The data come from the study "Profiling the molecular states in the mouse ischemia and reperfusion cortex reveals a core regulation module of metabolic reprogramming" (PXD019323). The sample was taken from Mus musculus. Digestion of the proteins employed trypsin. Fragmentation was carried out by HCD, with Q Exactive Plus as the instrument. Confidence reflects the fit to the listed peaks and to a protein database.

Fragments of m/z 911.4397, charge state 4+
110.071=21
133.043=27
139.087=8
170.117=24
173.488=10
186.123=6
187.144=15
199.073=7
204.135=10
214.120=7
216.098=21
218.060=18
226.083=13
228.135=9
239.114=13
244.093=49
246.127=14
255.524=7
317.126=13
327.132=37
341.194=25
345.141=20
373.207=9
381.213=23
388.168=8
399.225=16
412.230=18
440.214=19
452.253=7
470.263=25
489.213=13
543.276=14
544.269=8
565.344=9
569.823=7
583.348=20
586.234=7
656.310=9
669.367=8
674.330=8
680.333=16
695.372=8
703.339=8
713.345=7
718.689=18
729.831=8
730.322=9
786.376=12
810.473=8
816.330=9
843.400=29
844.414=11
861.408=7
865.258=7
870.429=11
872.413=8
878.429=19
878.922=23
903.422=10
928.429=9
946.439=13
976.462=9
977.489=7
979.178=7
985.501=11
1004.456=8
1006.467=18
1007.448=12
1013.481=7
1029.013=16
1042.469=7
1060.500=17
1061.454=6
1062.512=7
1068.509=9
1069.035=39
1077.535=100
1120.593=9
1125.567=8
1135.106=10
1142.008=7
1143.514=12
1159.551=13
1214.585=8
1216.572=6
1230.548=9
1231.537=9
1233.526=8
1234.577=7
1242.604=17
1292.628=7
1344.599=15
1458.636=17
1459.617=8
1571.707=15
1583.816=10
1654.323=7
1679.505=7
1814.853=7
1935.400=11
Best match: NETLGGTC[Carbamidomethyl]LNVGC[Carbamidomethyl]IPSK[hydroxyisobutyryl]ALLNNSHYYHMAHGK
Reliability: fairly high, 90%
Could also be: none
Elemental formula: C156H244N46O49S3 | Monoisotopic mass: 3641.7177 Da | Precursor mass error: +3.3 ppm | Intensity explained: 65% | Bond coverage: 22 of 31 | Organism: Mus musculus
What each peak is: 110.071 is imm. H, 133.043 is imm. C(cam), 186.123 is y_2-18, 204.135 is y_2, 214.120 is internal-NV, 216.098 is a_2, 218.060 is internal-GC[Carbamidomethyl], 226.083 is b_2-18, 228.135 is internal-LN, 244.093 is b_2, 327.132 is b_3-18, 341.194 is y_3, 345.141 is b_3, 373.207 is internal-SK[hydroxyisobutyryl]A, 381.213 is internal-PSK[hydroxyisobutyryl]-18, 388.168 is internal-C[Carbamidomethyl]LN, 399.225 is internal-PSK[hydroxyisobutyryl], 412.230 is y_4, 440.214 is b_4-18, 470.263 is internal-PSK[hydroxyisobutyryl]A, 489.213 is internal-TC[Carbamidomethyl]LN, 543.276 is y_5, 583.348 is internal-PSK[hydroxyisobutyryl]AL, 680.333 is y_6, 718.689 is y_18^3, 729.831 is y_12^2, 786.376 is y_13^2, 816.330 is b_8-17, 843.400 is y_7, 878.429 is y_15^2, 928.429 is b_9-18, 946.439 is b_9, 985.501 is y_16^2, 1006.467 is y_8, 1029.013 is y_17^2, 1042.469 is b_10-18, 1062.512 is y_28^3, 1068.509 is y_18-18^2, 1069.035 is y_18-17^2, 1077.535 is y_18^2, 1125.567 is y_19-17^2, 1143.514 is y_9, 1159.551 is b_11, 1216.572 is b_12, 1230.548 is y_10, 1242.604 is y_21^2, 1344.599 is y_11, 1458.636 is y_12, 1571.707 is y_13